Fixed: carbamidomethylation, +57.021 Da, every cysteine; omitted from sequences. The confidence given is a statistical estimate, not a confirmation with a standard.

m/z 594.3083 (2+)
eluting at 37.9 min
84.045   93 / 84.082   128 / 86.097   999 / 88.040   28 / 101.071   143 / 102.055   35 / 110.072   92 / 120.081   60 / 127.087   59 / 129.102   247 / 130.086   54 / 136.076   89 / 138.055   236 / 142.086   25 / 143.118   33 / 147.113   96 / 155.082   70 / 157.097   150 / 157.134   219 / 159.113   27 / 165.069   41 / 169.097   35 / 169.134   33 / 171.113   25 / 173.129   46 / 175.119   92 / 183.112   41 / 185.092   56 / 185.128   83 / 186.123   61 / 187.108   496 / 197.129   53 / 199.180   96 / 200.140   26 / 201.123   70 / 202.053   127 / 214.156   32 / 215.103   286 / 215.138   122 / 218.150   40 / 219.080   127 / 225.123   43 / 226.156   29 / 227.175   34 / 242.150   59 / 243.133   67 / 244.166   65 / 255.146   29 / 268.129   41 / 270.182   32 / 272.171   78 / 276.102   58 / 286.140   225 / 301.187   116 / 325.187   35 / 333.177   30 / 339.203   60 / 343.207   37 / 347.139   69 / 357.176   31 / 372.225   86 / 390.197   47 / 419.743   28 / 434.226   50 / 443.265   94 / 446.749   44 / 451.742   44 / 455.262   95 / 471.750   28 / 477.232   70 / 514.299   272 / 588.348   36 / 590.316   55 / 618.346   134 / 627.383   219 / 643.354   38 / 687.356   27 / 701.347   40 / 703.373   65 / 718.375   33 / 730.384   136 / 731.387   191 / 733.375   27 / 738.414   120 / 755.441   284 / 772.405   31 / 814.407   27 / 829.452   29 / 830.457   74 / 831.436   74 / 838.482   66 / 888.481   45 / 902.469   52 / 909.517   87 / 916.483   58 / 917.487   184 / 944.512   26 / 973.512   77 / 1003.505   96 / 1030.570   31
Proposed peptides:
- DVAM(ox)QIAAAGPK (confidence 0.99)
Modified residues: oxidation on M4; Formula: C50H86N14O17S; Monoisotopic mass: 1186.6016 Da; Bonds covered: 10 of 11; Source protein: Elongation factor Ts (tsf, Q1D1I0); Taxon: Myxococcus xanthus
Identified fragments:
84.045,imm Q-NH3
84.082,imm K-NH3
86.097,imm L/I
88.040,a1
101.071,imm Q
129.102,y1-H2O
130.086,y1-NH3
147.113,y1
187.108,a2
215.103,b2
226.156,y2-H2O
244.166,y2
268.129,b3-H2O
286.140,b3
301.187,y3
347.139,int AM(ox)Q
372.225,y4
419.743,y9-CH4SO++
443.265,y5
451.742,y9++
514.299,y6
627.383,y7
738.414,y8-NH3
755.441,y8
838.482,y9-CH4SO
902.469,y9
909.517,y10-CH4SO
973.512,y10
Probable co-eluting peptide: GVISVSSNVAPR, 2+, precursor 593.33. Ions: b2 157.097, y1 175.119, b3 270.182, y2 272.171, y3 343.207, y6 643.354, y7 730.384, y8 829.452, y9 916.483

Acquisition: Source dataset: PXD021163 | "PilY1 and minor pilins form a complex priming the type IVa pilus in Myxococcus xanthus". This one is from Myxococcus xanthus DK 1622. Sample details: strain: DK1622 derivative. Proteins were digested with trypsin. Measurements were performed with Q Exactive as the instrument.